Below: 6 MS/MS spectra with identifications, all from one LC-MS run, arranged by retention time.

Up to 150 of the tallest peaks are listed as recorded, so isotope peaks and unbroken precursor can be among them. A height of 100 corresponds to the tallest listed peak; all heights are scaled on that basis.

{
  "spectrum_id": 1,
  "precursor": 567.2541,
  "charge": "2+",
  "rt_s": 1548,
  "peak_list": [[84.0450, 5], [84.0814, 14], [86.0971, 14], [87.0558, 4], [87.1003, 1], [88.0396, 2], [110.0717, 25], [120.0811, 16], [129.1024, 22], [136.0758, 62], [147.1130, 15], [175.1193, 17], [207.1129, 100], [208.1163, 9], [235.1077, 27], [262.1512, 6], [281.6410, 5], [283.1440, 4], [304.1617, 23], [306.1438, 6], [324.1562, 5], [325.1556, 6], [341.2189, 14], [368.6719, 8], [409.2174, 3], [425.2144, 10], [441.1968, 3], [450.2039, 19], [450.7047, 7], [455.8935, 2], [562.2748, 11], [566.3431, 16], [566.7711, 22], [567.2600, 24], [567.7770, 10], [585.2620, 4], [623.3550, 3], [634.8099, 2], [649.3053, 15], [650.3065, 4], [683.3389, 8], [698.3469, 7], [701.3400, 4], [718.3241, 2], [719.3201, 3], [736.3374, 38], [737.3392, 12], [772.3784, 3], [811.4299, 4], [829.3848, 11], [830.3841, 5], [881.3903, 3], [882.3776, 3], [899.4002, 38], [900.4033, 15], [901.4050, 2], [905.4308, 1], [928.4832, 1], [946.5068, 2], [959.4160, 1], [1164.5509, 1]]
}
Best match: SFYSSHYSR (very strong)
Precursor error: -0.1 ppm
Backbone bonds with an ion: 7 of 8
Precursor neutral mass: 1132.494 Da
Residues whose order the peaks leave open: S1-F2
Matched peaks: 110.0717 -> immonium H, 120.0811 -> immonium F, 136.0758 -> immonium Y, 175.1193 -> y1, 207.1129 -> a2, 208.1163 -> a2 iso1, 235.1077 -> b2, 262.1512 -> y2, 281.6410 -> y4 2+, 325.1556 -> y5 2+, 368.6719 -> y6 2+, 425.2144 -> y3, 441.1968 -> y7-H2O 2+, 450.2039 -> y7 2+, 450.7047 -> y7 2+ iso1, 562.2748 -> y4, 649.3053 -> y5, 650.3065 -> y5 iso1, 718.3241 -> y6-H2O, 736.3374 -> y6, 737.3392 -> y6 iso1, 881.3903 -> y7-H2O, 882.3776 -> y7-NH3, 899.4002 -> y7, 900.4033 -> y7 iso1, 901.4050 -> y7 iso2

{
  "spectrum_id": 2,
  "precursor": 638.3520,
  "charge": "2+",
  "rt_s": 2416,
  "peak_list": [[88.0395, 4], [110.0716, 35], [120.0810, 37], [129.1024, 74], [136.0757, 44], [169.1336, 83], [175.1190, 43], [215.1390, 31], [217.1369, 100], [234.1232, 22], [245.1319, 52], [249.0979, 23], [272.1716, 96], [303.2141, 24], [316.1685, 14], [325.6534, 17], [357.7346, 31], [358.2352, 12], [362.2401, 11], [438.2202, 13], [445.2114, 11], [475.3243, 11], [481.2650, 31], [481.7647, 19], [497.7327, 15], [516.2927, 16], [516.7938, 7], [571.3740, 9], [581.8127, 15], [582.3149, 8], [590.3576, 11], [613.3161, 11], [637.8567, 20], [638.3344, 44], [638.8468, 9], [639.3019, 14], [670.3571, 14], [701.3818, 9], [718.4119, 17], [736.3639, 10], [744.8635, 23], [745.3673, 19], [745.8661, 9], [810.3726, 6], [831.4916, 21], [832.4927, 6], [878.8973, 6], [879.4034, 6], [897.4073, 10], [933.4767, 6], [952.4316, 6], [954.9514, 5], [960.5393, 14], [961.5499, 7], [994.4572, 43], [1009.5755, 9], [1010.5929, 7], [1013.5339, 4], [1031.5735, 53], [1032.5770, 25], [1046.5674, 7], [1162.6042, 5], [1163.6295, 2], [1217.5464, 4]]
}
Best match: LMAEIQDLKSK (very strong)
Precursor error: -0.8 ppm
Backbone bonds with an ion: 8 of 10
Precursor neutral mass: 1274.689 Da
Residues whose order the peaks leave open: K9-K11
Matched peaks: 88.0395 -> immonium D, 129.1024 -> y1-H2O, 217.1369 -> a2, 245.1319 -> b2, 316.1685 -> b3, 362.2401 -> y3, 445.2114 -> b4, 475.3243 -> y4, 516.2927 -> y9 2+, 516.7938 -> y9 2+ iso1, 581.8127 -> y10 2+, 582.3149 -> y10 2+ iso1, 590.3576 -> y5, 701.3818 -> y6-NH3, 718.4119 -> y6, 831.4916 -> y7, 832.4927 -> y7 iso1, 960.5393 -> y8, 961.5499 -> y8 iso1, 1031.5735 -> y9, 1032.5770 -> y9 iso1, 1162.6042 -> y10

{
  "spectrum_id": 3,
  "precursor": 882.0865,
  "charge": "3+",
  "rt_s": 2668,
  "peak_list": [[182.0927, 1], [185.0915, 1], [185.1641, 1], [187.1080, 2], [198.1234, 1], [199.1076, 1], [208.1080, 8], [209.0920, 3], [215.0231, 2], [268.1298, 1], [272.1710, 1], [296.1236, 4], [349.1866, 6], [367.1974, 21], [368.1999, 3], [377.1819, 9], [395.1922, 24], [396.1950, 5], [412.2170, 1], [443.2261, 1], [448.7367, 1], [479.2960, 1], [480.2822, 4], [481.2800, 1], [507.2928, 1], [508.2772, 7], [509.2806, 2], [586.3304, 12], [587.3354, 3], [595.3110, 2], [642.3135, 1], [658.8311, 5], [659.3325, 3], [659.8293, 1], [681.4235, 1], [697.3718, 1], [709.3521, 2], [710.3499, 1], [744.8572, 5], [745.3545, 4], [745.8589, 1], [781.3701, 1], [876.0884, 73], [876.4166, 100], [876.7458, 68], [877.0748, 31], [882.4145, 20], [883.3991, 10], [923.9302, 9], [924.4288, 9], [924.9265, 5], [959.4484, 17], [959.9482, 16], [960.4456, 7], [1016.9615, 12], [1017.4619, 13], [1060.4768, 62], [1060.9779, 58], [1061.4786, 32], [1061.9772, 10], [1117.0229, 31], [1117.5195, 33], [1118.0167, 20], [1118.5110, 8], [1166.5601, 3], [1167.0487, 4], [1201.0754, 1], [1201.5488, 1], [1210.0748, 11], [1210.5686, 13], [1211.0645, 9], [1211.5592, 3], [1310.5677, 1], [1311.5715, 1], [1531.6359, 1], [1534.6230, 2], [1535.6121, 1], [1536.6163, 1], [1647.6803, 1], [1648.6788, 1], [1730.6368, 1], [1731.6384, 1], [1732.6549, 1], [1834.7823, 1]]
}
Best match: QPSVISDASAAEGDRSSTPSDINSPR (strong)
Precursor error: +0.2 ppm
Backbone bonds with an ion: 12 of 25
Precursor neutral mass: 2643.238 Da
Residues whose order the peaks leave open: Q1-P2, S9-E12, G13-D14, R15-T18, P19-D21, I22-S24, P25-R26
Matched peaks: 185.0915 -> int. PS, 187.1080 -> int. SV, 198.1234 -> a2, 199.1076 -> int. TP, 208.1080 -> b2-H2O, 209.0920 -> b2-NH3, 272.1710 -> y2, 296.1236 -> b3-NH3, 395.1922 -> b4-NH3, 396.1950 -> b4-NH3 iso1, 412.2170 -> b4, 443.2261 -> y8 2+, 507.2928 -> b5-H2O, 508.2772 -> b5-NH3, 509.2806 -> b5-NH3 iso1, 586.3304 -> y5, 587.3354 -> y5 iso1, 595.3110 -> b6-NH3, 658.8311 -> y12 2+, 659.3325 -> y12 2+ iso1, 659.8293 -> y12 2+ iso2, 709.3521 -> b7-H2O, 710.3499 -> b7-H2O iso1, 744.8572 -> y14 2+, 745.3545 -> y14 2+ iso1, 745.8589 -> y14 2+ iso2, 781.3701 -> b8-NH3, 876.0884 -> p-H2O 3+, 876.4166 -> p-H2O 3+ iso1, 876.7458 -> p-H2O 3+ iso2, 877.0748 -> p-H2O 3+ iso3, 923.9302 -> y18 2+, 924.4288 -> y18 2+ iso1, 924.9265 -> y18 2+ iso2, 959.4484 -> y19 2+, 959.9482 -> y19 2+ iso1, 960.4456 -> y19 2+ iso2, 1016.9615 -> y20 2+, 1017.4619 -> y20 2+ iso1, 1060.4768 -> y21 2+, 1060.9779 -> y21 2+ iso1, 1061.4786 -> y21 2+ iso2, 1061.9772 -> y21 2+ iso3, 1117.0229 -> y22 2+, 1117.5195 -> y22 2+ iso1, 1118.0167 -> y22 2+ iso2, 1118.5110 -> y22 2+ iso3, 1166.5601 -> y23 2+, 1201.0754 -> y24-H2O 2+, 1201.5488 -> y24-NH3 2+, 1210.0748 -> y24 2+, 1210.5686 -> y24 2+ iso1, 1211.0645 -> y24 2+ iso2, 1211.5592 -> y24 2+ iso3, 1310.5677 -> b14-H2O, 1311.5715 -> b14-H2O iso1

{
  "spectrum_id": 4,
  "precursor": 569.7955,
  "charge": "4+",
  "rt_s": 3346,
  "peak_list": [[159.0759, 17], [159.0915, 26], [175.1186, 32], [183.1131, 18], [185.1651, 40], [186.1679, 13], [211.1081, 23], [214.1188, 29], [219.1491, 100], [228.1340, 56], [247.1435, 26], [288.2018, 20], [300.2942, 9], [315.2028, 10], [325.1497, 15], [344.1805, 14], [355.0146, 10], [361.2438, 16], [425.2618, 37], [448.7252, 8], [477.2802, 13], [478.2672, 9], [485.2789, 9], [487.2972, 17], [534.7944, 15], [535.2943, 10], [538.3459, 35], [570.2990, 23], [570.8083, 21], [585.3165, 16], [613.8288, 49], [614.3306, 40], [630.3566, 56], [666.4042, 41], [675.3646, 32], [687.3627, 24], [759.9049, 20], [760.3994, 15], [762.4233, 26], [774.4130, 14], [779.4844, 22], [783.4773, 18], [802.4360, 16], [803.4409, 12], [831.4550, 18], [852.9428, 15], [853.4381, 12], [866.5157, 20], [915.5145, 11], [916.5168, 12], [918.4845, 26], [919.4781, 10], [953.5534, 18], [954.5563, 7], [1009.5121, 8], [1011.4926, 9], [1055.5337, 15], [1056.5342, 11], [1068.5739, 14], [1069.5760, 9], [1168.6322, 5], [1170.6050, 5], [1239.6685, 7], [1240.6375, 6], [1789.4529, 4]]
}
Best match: VQVNMWAAHALHSGVAGADTLK (strong)
Precursor error: -0.1 ppm
Backbone bonds with an ion: 9 of 21
Precursor neutral mass: 2275.153 Da
Residues whose order the peaks leave open: V1-Q2, V3-M5, A7-H9, L11-H12, G14-V15, A16-D19, T20-K22
Matched peaks: 159.0915 -> immonium W, 211.1081 -> b2-NH3, 228.1340 -> b2, 361.2438 -> y3, 675.3646 -> y7, 759.9049 -> y16 2+, 831.4550 -> y9, 852.9428 -> y17 2+, 853.4381 -> y17 2+ iso1, 918.4845 -> y10, 1168.6322 -> y12, 1239.6685 -> y13

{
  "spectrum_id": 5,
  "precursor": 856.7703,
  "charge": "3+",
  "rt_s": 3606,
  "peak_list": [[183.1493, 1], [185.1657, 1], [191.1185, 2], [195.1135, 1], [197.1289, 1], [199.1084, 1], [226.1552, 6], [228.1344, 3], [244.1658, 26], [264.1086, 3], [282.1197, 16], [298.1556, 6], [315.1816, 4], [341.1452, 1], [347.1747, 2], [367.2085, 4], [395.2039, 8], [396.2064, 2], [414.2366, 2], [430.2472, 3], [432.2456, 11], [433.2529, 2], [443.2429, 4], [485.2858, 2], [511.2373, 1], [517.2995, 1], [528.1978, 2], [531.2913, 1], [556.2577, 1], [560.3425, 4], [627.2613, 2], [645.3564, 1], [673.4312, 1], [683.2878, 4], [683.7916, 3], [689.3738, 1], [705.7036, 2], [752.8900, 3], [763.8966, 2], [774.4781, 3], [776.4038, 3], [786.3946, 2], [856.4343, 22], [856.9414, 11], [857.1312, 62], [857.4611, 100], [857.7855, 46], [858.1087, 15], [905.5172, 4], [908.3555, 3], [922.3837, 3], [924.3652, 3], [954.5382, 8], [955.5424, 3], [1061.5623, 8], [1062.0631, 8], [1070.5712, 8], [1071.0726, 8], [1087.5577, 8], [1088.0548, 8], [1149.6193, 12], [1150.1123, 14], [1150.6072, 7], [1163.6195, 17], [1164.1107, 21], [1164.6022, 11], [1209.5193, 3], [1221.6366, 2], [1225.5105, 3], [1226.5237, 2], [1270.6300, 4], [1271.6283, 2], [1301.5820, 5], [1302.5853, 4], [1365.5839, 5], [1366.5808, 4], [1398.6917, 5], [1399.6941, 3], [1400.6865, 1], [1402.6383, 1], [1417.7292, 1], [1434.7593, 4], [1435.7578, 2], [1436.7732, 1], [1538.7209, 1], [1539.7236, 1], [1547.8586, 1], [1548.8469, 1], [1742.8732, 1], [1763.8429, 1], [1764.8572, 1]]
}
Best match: GSHLPEADDVINSQSLMTLKPTSK (strong)
Precursor error: -0.4 ppm
Backbone bonds with an ion: 10 of 23
Precursor neutral mass: 2567.289 Da
Residues whose order the peaks leave open: G1-H3, P5-D9, N12-L16, P21-K24
Matched peaks: 264.1086 -> b3-H2O, 282.1197 -> b3, 367.2085 -> a4, 395.2039 -> b4, 396.2064 -> b4 iso1, 414.2366 -> y4-H2O, 432.2456 -> y4, 433.2529 -> y4 iso1, 511.2373 -> b10 2+, 528.1978 -> int. PEADD, 560.3425 -> y5, 627.2613 -> int. PEADDV, 673.4312 -> y6, 774.4781 -> y7, 905.5172 -> y8, 922.3837 -> b9, 1087.5577 -> y20 2+, 1088.0548 -> y20 2+ iso1, 1417.7292 -> y13-NH3, 1434.7593 -> y13, 1435.7578 -> y13 iso1, 1436.7732 -> y13 iso2, 1547.8586 -> y14
Likely also present: WKQYEAYVQALEGK, charge 2, m/z 856.94; its peaks: 315.1816 -> b2, 443.2429 -> b3, 517.2995 -> y5, 645.3564 -> y6, 1270.6300 -> y11, 1398.6917 -> y12

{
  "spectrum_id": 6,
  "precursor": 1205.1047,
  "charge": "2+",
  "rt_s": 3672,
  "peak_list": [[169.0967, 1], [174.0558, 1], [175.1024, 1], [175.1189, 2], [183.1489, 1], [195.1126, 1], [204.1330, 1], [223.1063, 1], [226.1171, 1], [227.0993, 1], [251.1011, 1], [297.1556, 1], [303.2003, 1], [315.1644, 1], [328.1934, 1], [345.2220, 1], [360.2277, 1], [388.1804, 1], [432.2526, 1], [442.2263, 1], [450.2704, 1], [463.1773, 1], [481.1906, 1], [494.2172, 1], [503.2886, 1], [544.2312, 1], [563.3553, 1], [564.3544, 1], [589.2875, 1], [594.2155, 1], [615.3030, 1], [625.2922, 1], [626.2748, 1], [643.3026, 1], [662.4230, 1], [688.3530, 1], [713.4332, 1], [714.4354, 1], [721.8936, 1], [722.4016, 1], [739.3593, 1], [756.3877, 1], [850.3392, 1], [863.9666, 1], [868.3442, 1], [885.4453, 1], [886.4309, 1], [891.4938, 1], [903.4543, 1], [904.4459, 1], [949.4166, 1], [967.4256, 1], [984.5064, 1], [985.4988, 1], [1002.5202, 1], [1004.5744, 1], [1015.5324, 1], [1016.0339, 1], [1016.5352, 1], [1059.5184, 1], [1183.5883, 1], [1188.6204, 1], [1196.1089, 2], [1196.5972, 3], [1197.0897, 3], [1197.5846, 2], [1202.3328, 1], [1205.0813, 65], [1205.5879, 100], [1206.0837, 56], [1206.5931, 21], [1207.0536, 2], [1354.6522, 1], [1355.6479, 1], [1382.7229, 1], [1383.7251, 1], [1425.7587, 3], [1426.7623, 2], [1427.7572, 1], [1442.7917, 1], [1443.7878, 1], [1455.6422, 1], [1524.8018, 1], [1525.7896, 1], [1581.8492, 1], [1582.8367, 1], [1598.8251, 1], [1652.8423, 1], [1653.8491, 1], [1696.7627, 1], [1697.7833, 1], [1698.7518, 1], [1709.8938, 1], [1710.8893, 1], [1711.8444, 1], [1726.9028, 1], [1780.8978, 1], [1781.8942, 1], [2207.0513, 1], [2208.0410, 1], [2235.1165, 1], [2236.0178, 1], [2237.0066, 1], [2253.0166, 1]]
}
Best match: SYETMAGAGVPFSANGRPLASGIR (strong)
Precursor error: +1.7 ppm
Backbone bonds with an ion: 11 of 23
Precursor neutral mass: 2408.195 Da
Residues whose order the peaks leave open: S1-Y2, M5-A6, G7-G9, P11-R17, P18-L19, G22-I23
Matched peaks: 175.1189 -> y1, 223.1063 -> a2, 251.1011 -> b2, 328.1934 -> y3-NH3, 345.2220 -> y3, 432.2526 -> y4, 463.1773 -> b4-H2O, 481.1906 -> b4, 503.2886 -> y5, 594.2155 -> b5-H2O, 713.4332 -> y7, 714.4354 -> y7 iso1, 721.8936 -> y14 2+, 722.4016 -> y14 2+ iso1, 850.3392 -> b9-H2O, 863.9666 -> y18 2+, 868.3442 -> b9, 949.4166 -> b10-H2O, 967.4256 -> b10, 1015.5324 -> y21 2+, 1016.0339 -> y21 2+ iso1, 1016.5352 -> y21 2+ iso2, 1196.1089 -> p-H2O 2+, 1196.5972 -> p-NH3 2+, 1197.0897 -> p-NH3 2+ iso1, 1197.5846 -> p-NH3 2+ iso2, 1425.7587 -> y14-NH3, 1426.7623 -> y14-NH3 iso1, 1427.7572 -> y14-NH3 iso2, 1442.7917 -> y14, 1443.7878 -> y14 iso1, 1524.8018 -> y15-NH3, 1581.8492 -> y16-NH3, 1696.7627 -> b17, 1709.8938 -> y18-NH3, 1710.8893 -> y18-NH3 iso1, 1726.9028 -> y18, 2235.1165 -> b23

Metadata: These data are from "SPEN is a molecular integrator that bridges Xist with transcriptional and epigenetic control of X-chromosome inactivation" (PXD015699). Organism of origin: Mus musculus. Conditions of this sample: material: nuclear extract; extract: GFP-trap immunoprecipitate. Proteolysis was carried out with trypsin. The spectra come from Q Exactive HF-X, and fragmentation was by HCD.